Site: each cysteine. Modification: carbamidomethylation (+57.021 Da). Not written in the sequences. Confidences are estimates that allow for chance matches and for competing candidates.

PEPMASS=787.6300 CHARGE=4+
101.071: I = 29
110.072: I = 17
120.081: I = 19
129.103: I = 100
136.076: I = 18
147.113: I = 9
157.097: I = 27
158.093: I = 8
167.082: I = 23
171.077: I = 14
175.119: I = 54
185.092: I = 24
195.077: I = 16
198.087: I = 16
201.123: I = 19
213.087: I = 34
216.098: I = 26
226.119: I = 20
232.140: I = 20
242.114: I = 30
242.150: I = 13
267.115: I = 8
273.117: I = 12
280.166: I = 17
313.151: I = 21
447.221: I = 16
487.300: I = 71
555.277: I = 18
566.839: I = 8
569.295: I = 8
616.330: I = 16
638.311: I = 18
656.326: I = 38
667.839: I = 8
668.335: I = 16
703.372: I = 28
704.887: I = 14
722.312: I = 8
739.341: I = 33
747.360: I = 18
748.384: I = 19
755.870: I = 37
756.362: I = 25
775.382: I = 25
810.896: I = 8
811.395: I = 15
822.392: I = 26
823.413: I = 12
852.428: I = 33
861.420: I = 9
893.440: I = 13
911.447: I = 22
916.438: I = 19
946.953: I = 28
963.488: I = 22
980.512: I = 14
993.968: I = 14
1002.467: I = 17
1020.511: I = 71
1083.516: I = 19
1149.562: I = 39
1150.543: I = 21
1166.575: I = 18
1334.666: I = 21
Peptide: SPGALETPSAAGSQGNTASQGKEGPYSEPSKR with an M+1 precursor
Reliability: 80%
Next best: SPGALETPSAAGSQ[Deamidated]GNTASQGKEGPYSEPSKR, probability 5%
Protein: PALM2-AKAP2 fusion protein (PALM2AKAP2, Q9Y2D5) | Location: 624-655 | Neutral mass: 3146.491 Da (M+1 peak)
Fragment annotation under the best match: 487.300 -> y4; 1020.511 -> y9; 175.119 -> y1; 1149.562 -> y10; 656.326 -> b7; 852.428 -> y16-H2O++; 242.114 -> b3; 101.071 -> Imm-Q; 703.372 -> y6; 946.953 -> y18++; 157.097 -> a2; 822.392 -> b9-H2O; 216.098 -> SQ internal; 775.382 -> y14++; 185.092 -> b2; 167.082 -> b2-H2O; 963.488 -> y8; 911.447 -> b10; 1334.666 -> y12; 313.151 -> b4; 226.119 -> PGA internal; 1083.516 -> b24-H2O++; 555.277 -> b6; 638.311 -> b7-H2O; 136.076 -> Imm-Y; 1002.467 -> y19-NH3++; 198.087 -> SQ-H2O internal; 668.335 -> y12++ isotope; 811.395 -> y15++ isotope; 893.440 -> b10-H2O; 242.150 -> GAL internal; 273.117 -> GSQ internal; 861.420 -> y16++; 569.295 -> PGALET internal; 158.093 -> y1-NH3; 667.839 -> y12++; 810.896 -> y15++

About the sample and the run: Sampled organism(s): Homo sapiens. Sample conditions: strain: HUVEC (primary human umbilical vein endothelial cells); material: endothelial cells; treatment: interleukin 1-beta; extract: cytoplasmic fraction; method: Q Exactive, data-dependent acquisition, label-free. Digestion: trypsin. Fragmentation technique: HCD.